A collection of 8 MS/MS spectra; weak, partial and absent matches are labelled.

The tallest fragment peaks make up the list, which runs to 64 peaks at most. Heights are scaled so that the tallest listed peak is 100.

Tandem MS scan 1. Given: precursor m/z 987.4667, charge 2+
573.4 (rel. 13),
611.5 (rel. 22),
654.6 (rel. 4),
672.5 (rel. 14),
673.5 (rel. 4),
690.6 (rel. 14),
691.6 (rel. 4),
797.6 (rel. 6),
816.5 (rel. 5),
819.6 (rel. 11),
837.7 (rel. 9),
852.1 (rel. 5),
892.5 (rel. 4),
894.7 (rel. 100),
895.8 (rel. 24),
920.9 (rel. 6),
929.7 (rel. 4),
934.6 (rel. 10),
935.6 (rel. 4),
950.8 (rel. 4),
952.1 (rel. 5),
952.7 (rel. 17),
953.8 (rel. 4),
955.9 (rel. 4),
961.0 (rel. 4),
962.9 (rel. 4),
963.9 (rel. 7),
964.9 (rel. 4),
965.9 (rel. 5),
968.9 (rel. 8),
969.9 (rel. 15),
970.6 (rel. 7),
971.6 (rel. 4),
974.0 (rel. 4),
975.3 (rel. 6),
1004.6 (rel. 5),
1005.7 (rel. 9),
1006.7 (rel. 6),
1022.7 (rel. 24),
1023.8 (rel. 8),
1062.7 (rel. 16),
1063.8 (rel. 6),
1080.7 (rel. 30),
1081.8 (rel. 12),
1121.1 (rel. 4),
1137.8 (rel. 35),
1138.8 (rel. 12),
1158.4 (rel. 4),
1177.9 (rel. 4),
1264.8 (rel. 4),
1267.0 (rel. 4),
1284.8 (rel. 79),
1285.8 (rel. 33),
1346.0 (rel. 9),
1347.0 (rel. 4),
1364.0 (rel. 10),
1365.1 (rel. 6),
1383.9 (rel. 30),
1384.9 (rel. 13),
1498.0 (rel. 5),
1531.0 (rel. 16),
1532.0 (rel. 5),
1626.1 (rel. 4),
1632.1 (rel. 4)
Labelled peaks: 611.5 is y5; 797.6 is y7; 894.7 is y8; 1022.7 is y9; 1137.8 is y10; 1284.8 is y11; 1383.9 is y12; 1531.0 is y13; 1632.1 is y14; 852.1 is y15 2+; 690.6 is b7; 837.7 is b8; 952.7 is b9; 1080.7 is b10; 1177.9 is b11; 1264.8 is b12; 1364.0 is b13; 1626.1 is b15; 1004.6 is y9-H2O; 1005.7 is y9-NH3; 573.4 is b6-H2O; 672.5 is b7-H2O; 819.6 is b8-H2O; 934.6 is b9-H2O; 1062.7 is b10-H2O; 1346.0 is b13-H2O; 691.6 is b7 isotope; 895.8 is y8 isotope; 953.8 is b9 isotope; 1006.7 is y9-NH3 isotope; 1023.8 is y9 isotope; 1081.8 is b10 isotope; 1138.8 is y10 isotope; 1285.8 is y11 isotope; 1365.1 is b13 isotope; 1384.9 is y12 isotope; 1532.0 is y13 isotope
Candidates:
1. N[Deamidated]GVATFVFDQPSVFDSSR	98%
Precursor error: +1.1 ppm
Bond coverage: 12 of 17
Source protein: Photosystem II reaction center Psb28 protein (SELMODRAFT_108203, D8R5B3)
Measured neutral mass: 1972.919 Da

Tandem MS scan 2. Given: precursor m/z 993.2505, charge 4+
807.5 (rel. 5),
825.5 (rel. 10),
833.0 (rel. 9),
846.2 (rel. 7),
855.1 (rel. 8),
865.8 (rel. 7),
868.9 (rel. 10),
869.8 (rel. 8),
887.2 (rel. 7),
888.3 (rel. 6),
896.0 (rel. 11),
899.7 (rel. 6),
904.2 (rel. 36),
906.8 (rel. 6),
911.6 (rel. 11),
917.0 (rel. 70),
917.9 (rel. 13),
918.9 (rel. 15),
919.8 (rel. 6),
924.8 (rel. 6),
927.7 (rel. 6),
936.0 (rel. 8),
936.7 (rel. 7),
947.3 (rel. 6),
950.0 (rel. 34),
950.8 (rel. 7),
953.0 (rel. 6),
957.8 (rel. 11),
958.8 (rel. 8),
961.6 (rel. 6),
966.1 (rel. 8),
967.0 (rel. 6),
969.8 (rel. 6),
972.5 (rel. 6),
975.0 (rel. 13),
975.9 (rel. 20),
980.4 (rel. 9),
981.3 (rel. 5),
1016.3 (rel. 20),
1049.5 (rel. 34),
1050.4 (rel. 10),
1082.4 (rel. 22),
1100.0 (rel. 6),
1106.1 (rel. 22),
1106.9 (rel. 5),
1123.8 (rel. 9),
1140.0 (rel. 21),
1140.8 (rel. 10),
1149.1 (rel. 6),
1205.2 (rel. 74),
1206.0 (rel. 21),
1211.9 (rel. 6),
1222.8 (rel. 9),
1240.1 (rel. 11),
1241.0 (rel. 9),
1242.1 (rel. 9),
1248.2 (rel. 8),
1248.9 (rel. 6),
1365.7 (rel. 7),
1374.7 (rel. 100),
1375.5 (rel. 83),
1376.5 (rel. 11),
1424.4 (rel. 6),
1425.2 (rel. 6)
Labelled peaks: no ion series assigned
Candidates: unassigned
Measured neutral mass: 3968.973 Da

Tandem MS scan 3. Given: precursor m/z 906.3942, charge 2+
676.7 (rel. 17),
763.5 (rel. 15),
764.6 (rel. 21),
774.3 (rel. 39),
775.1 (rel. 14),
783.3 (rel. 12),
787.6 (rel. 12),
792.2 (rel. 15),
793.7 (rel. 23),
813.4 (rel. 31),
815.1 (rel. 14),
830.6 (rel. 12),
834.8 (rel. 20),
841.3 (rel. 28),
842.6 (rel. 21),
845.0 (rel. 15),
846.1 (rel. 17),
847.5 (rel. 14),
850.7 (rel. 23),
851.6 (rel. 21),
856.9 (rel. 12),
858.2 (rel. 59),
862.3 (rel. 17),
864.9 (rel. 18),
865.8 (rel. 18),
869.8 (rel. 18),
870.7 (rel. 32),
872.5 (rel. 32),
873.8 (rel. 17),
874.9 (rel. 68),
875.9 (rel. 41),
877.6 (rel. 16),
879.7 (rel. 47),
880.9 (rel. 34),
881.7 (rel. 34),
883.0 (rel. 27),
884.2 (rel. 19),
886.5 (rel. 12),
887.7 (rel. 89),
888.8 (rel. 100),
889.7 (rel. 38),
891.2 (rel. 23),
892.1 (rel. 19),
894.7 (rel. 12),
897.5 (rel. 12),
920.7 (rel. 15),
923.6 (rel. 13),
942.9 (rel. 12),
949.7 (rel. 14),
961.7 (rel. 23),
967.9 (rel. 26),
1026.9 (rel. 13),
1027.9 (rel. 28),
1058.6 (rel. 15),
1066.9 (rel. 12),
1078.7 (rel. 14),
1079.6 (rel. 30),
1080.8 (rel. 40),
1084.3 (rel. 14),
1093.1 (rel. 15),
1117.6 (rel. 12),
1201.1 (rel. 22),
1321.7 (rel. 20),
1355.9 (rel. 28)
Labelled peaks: 676.7 is y6; 763.5 is y7; 850.7 is y8; 1355.9 is y12; 961.7 is b8; 1321.7 is b12
Candidates:
1. VQVEDDM[Oxidation]QSSSVEDAR as its M+1 isotope	55%
2. anything else	45%
Measured neutral mass: 1810.774 Da (M+1 peak)

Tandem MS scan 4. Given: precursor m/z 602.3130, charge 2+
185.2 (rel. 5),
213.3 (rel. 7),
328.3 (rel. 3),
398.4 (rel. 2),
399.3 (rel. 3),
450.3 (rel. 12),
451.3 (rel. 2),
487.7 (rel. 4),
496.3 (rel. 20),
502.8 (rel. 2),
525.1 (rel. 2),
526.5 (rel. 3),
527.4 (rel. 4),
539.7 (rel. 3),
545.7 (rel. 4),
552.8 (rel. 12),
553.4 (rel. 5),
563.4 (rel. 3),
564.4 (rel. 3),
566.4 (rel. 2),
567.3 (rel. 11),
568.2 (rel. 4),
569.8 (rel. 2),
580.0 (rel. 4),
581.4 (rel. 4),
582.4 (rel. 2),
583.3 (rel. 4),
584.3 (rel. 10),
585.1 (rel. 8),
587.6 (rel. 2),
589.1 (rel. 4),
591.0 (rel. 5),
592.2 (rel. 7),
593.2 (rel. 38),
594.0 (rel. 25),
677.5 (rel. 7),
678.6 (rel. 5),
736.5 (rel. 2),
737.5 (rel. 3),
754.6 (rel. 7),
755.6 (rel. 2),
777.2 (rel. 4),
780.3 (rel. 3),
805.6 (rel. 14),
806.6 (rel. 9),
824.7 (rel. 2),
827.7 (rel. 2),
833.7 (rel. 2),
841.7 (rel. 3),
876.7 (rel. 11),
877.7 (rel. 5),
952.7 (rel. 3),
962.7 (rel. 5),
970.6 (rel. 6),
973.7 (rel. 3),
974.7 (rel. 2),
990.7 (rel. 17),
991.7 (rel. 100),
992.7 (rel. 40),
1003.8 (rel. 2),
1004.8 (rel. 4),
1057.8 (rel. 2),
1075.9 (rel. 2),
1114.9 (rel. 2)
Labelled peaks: 450.3 is y4; 563.4 is y5; 677.5 is y6; 805.6 is y7; 876.7 is y8; 991.7 is y9; 496.3 is y9 2+; 552.8 is y10 2+; 213.3 is b2; 328.3 is b3; 399.3 is b4; 527.4 is b5; 754.6 is b7; 841.7 is b8; 970.6 is b9; 1057.8 is b10; 973.7 is y9-H2O; 736.5 is b7-H2O; 737.5 is b7-NH3; 824.7 is b8-NH3; 593.2 is p-H2O 2+; 451.3 is y4 isotope; 755.6 is b7 isotope; 806.6 is y7 isotope; 877.7 is y8 isotope; 992.7 is y9 isotope
Candidates:
1. VIN[Deamidated]AQNISESK	95%
Precursor error: -2.4 ppm
Bond coverage: 10 of 10
Measured neutral mass: 1202.611 Da

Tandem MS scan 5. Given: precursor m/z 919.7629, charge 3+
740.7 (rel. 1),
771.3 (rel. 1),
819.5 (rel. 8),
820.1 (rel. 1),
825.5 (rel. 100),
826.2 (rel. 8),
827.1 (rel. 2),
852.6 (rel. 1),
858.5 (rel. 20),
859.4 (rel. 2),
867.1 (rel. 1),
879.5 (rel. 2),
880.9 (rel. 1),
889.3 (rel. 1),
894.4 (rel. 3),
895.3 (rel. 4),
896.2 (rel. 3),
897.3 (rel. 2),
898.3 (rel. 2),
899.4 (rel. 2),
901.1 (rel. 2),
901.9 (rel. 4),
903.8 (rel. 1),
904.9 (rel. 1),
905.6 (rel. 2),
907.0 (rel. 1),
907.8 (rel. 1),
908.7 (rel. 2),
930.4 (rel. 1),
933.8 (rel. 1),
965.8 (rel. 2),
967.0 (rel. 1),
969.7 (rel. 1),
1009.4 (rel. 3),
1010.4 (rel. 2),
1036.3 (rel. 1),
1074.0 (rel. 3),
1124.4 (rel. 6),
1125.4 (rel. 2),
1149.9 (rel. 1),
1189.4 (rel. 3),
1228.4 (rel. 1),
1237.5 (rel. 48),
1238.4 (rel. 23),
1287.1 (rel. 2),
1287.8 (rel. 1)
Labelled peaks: 894.4 is y16 2+; 1237.5 is y23 2+; 825.5 is y23 3+; 858.5 is y24 3+; 898.3 is b9
Candidates:
1. LAVPETESAAPDSMHATDATLEDTQR as its M+1 isotope	40%
2. LAVPETESAAPDSMHATDATLEDTQ[Deamidated]R	15%
3. anything else	45%
Measured neutral mass: 2756.267 Da (M+1 peak)

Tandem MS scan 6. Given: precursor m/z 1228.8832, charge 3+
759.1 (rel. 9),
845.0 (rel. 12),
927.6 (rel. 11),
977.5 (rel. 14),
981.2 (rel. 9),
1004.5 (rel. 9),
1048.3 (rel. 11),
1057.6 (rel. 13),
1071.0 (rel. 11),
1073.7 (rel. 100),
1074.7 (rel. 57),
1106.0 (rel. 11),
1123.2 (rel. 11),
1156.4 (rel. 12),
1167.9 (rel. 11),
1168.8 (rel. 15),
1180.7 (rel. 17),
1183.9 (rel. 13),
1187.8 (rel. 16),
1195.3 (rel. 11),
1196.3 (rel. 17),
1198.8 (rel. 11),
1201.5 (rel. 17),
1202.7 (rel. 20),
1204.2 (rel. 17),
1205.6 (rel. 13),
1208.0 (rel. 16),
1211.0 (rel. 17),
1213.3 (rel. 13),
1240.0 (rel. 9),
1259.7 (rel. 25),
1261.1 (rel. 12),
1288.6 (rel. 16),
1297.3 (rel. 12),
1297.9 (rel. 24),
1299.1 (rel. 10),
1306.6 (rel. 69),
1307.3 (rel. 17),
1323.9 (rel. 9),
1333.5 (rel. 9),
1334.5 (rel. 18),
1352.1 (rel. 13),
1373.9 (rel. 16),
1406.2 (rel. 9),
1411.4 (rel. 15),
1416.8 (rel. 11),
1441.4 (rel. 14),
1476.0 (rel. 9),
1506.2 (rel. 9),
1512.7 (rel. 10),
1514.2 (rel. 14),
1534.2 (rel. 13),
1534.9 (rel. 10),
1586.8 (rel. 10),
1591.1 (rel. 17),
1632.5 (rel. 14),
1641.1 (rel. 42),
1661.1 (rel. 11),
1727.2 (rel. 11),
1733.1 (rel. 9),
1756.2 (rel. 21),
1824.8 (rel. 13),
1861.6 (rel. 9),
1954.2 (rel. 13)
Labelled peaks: 1073.7 is y9; 1202.7 is y10; 1259.7 is y11; 1373.9 is y12; 1661.1 is y15; 1167.9 is y22 2+; 1824.8 is b19; 1954.2 is b20; 977.5 is b20 2+; 1306.6 is b27 2+; 1641.1 is b33 2+; 1756.2 is b35 2+; 1297.9 is b27-H2O 2+; 1074.7 is y9 isotope
Candidates:
1. N[Deamidated]TQVAAHNPSGGSETTTAVEAADTNGEPNDENVETR	35%
2. NTQVAAHN[Deamidated]PSGGSETTTAVEAADTNGEPNDENVETR	30%
3. NTQVAAHNPSGGSETTTAVEAADTN[Deamidated]GEPNDENVETR	10%
4. NTQ[Deamidated]VAAHNPSGGSETTTAVEAADTNGEPNDENVETR	10%
5. anything else	15%
Measured neutral mass: 3683.628 Da

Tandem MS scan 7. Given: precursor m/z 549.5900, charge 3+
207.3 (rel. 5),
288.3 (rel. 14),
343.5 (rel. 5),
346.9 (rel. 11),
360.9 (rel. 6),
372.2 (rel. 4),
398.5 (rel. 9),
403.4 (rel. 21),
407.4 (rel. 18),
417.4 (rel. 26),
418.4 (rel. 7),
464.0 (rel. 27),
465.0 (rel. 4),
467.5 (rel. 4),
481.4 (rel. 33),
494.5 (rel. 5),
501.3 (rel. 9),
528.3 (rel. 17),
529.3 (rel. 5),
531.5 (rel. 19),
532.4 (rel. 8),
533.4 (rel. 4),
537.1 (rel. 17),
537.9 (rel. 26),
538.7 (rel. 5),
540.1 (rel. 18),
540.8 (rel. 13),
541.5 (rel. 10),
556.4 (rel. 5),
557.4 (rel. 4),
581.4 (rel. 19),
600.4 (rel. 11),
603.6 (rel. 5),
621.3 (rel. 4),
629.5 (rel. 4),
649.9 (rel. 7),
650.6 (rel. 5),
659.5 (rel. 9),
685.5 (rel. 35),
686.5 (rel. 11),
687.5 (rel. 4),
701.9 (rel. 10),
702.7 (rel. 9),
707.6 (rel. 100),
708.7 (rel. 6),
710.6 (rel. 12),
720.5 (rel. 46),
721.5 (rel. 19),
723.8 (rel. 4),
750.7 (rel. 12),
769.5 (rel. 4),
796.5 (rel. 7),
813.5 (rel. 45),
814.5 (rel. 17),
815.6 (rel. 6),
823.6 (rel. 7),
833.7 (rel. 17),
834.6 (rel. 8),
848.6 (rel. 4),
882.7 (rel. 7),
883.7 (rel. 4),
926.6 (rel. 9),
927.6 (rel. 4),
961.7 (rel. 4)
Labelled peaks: 556.4 is y4; 685.5 is y5; 813.5 is y6; 407.4 is y6 2+; 926.6 is y7; 464.0 is y7 2+; 621.3 is b5; 720.5 is b6; 360.9 is b6 2+; 833.7 is b7; 417.4 is b7 2+; 961.7 is b8; 481.4 is b8 2+; 750.7 is b12 2+; 398.5 is y6-H2O 2+; 537.1 is b9-H2O 2+; 686.5 is y5 isotope; 721.5 is b6 isotope; 814.5 is y6 isotope; 834.6 is b7 isotope; 927.6 is y7 isotope
Candidates:
1. ADRDYVIQEDFM[Oxidation]K as its M+1 isotope	99%
Bond coverage: 6 of 12
Source protein: AAA+ ATPase domain-containing protein (SELMODRAFT_157152, D8RG14)
Measured neutral mass: 1645.748 Da (M+1 peak)

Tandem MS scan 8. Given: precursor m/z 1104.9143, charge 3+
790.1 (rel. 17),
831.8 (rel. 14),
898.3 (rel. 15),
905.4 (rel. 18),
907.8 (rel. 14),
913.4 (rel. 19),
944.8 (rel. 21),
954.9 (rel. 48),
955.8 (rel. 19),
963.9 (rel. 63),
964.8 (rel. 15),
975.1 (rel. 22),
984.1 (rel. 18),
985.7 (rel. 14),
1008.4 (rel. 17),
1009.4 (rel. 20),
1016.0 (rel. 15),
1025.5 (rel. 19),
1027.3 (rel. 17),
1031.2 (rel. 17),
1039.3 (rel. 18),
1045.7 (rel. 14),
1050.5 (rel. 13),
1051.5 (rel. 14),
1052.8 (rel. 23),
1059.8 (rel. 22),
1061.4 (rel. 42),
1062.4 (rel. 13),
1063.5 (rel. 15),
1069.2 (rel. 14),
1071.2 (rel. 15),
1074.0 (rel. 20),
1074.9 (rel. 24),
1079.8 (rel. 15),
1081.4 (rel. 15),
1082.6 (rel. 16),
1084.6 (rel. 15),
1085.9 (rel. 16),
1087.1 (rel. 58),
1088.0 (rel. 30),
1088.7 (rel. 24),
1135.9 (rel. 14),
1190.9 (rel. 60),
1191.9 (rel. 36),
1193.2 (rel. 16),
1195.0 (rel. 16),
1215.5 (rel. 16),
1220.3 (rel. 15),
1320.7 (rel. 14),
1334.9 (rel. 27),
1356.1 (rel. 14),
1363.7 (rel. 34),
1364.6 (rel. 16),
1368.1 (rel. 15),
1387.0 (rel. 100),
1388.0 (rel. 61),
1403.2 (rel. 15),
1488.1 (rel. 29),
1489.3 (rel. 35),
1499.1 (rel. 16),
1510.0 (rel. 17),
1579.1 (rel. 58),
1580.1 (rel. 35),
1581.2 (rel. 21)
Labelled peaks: no ion series assigned
Candidates: unidentified
Measured neutral mass: 3311.721 Da

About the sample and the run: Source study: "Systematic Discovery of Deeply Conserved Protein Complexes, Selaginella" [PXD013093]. The sample was sourced from Selaginella moellendorffii. Protein cleavage by trypsin. For these measurements the instrument was Orbitrap Fusion Lumos. The fragment scans are low resolution (about ±0.5 m/z).